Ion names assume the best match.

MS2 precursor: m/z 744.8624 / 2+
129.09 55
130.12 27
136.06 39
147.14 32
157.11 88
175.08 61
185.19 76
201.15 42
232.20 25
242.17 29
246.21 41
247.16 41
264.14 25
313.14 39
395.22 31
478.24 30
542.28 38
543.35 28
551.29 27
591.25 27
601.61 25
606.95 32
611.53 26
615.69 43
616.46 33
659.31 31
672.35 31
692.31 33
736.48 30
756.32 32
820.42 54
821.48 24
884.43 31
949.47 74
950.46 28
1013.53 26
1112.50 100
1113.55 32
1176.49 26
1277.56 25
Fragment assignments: 175.08 is y1 +R | 232.20 is y2 +G | 395.22 is y3 +Y | 542.28 is y4 +M(+15.99) | 756.32 is y6 +TL | 884.43 is y7 +Q | 1013.53 is y8 +E | 1176.49 is y9 +Y | 185.19 is b2 +AL | 313.14 is b3 +Q | 157.11 is a2 or y1-18 | 136.06 is Y immonium
Match: ALQYEQTLM(+15.99)YGR
Estimated confidence: 0.99
Modified residues: oxidation on M9
Molecular formula: C65H101N17O21S
Mass error: +1.6 ppm
Explained intensity: 33%
Backbone bonds with an ion: 9 of 11
Source protein: Chloride channel protein 2 (Clcn2, Q9R0A1)
Organism: Mus musculus
Measured neutral mass: 1487.710 Da

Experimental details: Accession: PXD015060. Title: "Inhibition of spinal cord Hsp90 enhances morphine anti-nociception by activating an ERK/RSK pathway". Species of origin: Mus musculus. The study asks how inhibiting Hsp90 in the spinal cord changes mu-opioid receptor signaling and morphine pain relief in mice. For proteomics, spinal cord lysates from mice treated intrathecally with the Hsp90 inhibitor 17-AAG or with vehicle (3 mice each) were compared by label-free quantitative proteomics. Recorded for this sample: material: spinal cord lysate; extract: SDS-PAGE gel slice, in-gel trypsin digest. MS used: Orbitrap Fusion Lumos. Fragment m/z values are accurate only to about 0.5.